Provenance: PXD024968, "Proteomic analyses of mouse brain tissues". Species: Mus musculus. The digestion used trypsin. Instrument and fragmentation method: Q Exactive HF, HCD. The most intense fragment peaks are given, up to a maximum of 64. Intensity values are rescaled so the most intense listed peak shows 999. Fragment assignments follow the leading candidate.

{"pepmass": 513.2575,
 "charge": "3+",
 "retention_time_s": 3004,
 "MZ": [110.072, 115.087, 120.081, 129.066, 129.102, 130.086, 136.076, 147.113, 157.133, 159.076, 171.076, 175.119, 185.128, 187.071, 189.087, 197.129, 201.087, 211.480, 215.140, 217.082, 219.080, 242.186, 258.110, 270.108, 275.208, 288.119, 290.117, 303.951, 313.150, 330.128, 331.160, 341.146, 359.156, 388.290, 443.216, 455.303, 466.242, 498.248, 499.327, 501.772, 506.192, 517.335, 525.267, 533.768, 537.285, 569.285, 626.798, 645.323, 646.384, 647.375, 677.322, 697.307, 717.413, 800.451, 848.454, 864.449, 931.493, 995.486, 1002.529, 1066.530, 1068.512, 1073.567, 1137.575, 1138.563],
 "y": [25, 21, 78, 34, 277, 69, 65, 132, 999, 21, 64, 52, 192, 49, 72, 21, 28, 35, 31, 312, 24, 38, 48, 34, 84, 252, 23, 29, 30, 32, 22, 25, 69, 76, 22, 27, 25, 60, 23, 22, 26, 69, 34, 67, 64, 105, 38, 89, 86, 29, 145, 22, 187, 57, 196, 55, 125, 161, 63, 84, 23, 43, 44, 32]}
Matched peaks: 147.113 is y1+ +K, 275.208 is y2+ +K, 388.290 is y3+ +L, 517.335 is y4+ +E, 717.413 is y6+ +AE, 864.449 is y7+ +M[Oxidation], 995.486 is y8+ +M, 498.248 is y8++, 1066.530 is y9+ +A, 533.768 is y9++, 569.285 is y10++ +A, 626.798 is y11++ +D, 677.322 is y12++ +T, 185.128 is b2+ +AI, 129.102 is y1-H2O+, 130.086 is y1-NH3+, 499.327 is y4-H2O+, 800.451 is y7-CH4SO+, 931.493 is y8-CH4SO+, 1002.529 is y9-CH4SO+, 1073.567 is y10-CH4SO+, 537.285 is y10-CH4SO++, 645.323 is y12-CH4SO++, 525.267 is b6-H2O+, 157.133 is a2+, 159.076 is int(DA-CO), 187.071 is int(DA), 189.087 is int(TD-CO), 197.129 is int(IT-H2O), 201.087 is int(AE), 215.140 is int(IT), 217.082 is int(TD), 219.080 is int(M[Oxidation]A), 242.186 is int(LK), 258.110 is int(DAA), 270.108 is int(TDA-H2O), 288.119 is int(TDA), 330.128 is int(AEE), 359.156 is int(TDAA), 443.216 is int(AEEL)
Candidates:
1. AITDAAMM[Oxidation]AEELKK, 60%
2. AITDAAM[Oxidation]MAEELKK, 40%
The peaks do not settle the modification site.